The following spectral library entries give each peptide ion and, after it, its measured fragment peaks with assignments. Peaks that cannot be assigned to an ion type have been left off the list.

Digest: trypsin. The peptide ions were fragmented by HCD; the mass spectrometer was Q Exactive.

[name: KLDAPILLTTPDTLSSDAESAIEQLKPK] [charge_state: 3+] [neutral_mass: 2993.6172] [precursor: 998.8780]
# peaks
pico 129.1024 intens. 748 "y1-H2O"
pico 183.1494 intens. 138 "PI-CO internal"
pico 211.1441 intens. 183 "PI internal"
pico 213.0871 intens. 275 "PD internal"
pico 226.1551 intens. 231 "y2-H2O"
pico 242.1862 intens. 208 "b2"
pico 244.1657 intens. 1000 "y2"
pico 258.1081 intens. 119 "EQ internal"
pico 296.1241 intens. 462 "TPD-H2O internal"
pico 314.1347 intens. 502 "TPD internal"
pico 324.2286 intens. 287 "PIL internal"
pico 357.2132 intens. 127 "b3"
pico 371.1932 intens. 218 "IEQ internal"
pico 372.2606 intens. 390 "y3"
pico 400.2576 intens. 145 "a4"
pico 428.2520 intens. 335 "b4"
pico 437.3141 intens. 121 "PILL internal"
pico 485.3458 intens. 145 "y4"
pico 524.8234 intens. 141 "b10-H2O²⁺"
pico 613.4024 intens. 182 "y5"
pico 638.3886 intens. 370 "b6"
pico 742.4485 intens. 297 "y6"
pico 751.4711 intens. 539 "b7"
pico 855.5297 intens. 258 "y7"
pico 864.5553 intens. 548 "b8"
pico 926.5677 intens. 235 "y8"
pico 947.5958 intens. 121 "b9-H2O"
pico 964.9908 intens. 207 "y18²⁺"
pico 965.6080 intens. 218 "b9"
pico 1013.6015 intens. 579 "y9"
pico 1048.6436 intens. 290 "b10-H2O"
pico 1066.6541 intens. 839 "b10"
pico 1142.6412 intens. 353 "y10"
pico 1213.6809 intens. 321 "y11"
pico 1328.7067 intens. 248 "y12"
pico 1415.7351 intens. 258 "y13"
pico 1502.7676 intens. 371 "y14"
pico 1928.9958 intens. 198 "y18"
END
ID confidence: confident

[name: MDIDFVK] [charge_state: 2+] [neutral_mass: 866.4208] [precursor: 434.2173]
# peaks
pico 120.0812 intens. 1000 "immonium F"
pico 129.1026 intens. 855 "y1-H2O"
pico 130.0865 intens. 559 "y1-NH3"
pico 147.1130 intens. 744 "y1"
pico 219.0803 intens. 214 "a2"
pico 246.1814 intens. 332 "y2"
pico 247.0753 intens. 222 "b2"
pico 344.1454 intens. 757 "DID internal"
pico 376.1876 intens. 186 "IDF internal"
pico 393.2518 intens. 280 "y3"
pico 508.2751 intens. 262 "y4"
pico 736.3877 intens. 430 "y6"
END
ID confidence: confident